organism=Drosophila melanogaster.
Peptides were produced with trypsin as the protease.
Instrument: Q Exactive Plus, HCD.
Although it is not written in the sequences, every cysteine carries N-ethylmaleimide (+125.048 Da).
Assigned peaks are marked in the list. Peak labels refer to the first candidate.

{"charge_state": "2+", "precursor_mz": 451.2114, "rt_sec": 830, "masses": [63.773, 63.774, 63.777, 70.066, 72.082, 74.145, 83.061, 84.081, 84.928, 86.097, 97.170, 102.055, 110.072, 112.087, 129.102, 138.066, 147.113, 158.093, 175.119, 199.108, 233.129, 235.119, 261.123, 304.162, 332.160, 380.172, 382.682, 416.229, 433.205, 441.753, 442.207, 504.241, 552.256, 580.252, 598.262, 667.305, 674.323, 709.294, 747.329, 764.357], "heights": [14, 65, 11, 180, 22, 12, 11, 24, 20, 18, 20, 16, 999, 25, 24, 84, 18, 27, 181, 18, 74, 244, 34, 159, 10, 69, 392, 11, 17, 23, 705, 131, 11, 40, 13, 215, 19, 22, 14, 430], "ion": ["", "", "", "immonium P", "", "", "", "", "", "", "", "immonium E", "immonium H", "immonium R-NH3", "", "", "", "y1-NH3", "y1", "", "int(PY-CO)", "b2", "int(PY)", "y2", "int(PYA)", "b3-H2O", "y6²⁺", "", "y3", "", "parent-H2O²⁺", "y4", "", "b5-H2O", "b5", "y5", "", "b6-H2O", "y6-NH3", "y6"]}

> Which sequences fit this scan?
HPYAEER (confidence 99%)